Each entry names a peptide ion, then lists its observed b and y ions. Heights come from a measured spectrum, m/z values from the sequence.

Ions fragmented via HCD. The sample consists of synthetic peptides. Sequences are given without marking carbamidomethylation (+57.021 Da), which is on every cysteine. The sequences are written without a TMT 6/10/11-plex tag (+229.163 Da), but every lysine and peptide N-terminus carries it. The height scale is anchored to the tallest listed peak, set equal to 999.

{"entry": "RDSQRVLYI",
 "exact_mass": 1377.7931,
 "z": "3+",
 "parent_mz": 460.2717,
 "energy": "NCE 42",
 "productMz": [132.102,193.639,251.153,294.669,295.165,358.698,386.271,436.749,486.283,501.298,542.825,588.330,716.389,878.509,993.536],
 "i": [610,333,721,166,500,555,111,999,333,111,222,111,222,111,55],
 "ann": ["y1","b1^2","b2^2","b3^2","y2","b4^2","b1","b5^2","b6^2","b2","b7^2","b3","b4","y7","y8"]}

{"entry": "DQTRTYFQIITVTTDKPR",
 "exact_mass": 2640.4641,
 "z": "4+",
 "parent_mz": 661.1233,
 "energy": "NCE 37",
 "productMz": [175.119,272.172,315.218,345.197,365.706,523.314,571.296,573.838,629.430,630.380,635.325,686.922,691.867,748.409,750.951,766.432,798.933,823.125,824.485,845.504,848.467,946.552,1007.028,1146.668],
 "i": [333,166,999,250,83,83,166,250,83,250,583,166,500,333,83,250,250,83,166,83,83,166,250,166],
 "ann": ["y1","y2","y3^2","b1","b4^2","y7^2","b7^2","y8^2","y3","y9^2","b8^2","y10^2","b9^2","b10^2","y11^2","y17^3","b11^2","b17^3","y12^2","y5","b12^2","y6","b15^2","y8"]}

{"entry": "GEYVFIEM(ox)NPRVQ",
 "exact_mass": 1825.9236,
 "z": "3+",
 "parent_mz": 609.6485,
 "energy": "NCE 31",
 "productMz": [147.076,246.145,250.153,380.692,402.246,416.234,499.299,579.298,613.342,678.366,791.400,825.434,889.420,938.518,1002.504,1067.561,1149.572],
 "i": [210,40,20,30,40,60,430,340,290,829,40,999,320,150,100,60,50],
 "ann": ["y1","y2","y4^2","y6^2","y3","b2","y4","b3","y5","b4","b11^2","b5","y7","b6","y8","b7","y9"]}

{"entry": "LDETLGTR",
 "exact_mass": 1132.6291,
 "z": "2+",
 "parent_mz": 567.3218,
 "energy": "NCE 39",
 "productMz": [175.119,276.167,333.188,343.254,446.272,458.281,547.320,587.324,676.362,688.371,791.389,801.456,858.477],
 "i": [999,60,110,310,140,909,480,509,859,899,470,370,440],
 "ann": ["y1","y2","y3","b1","y4","b2","y5","b3","y6","b4","y7","b5","b6"]}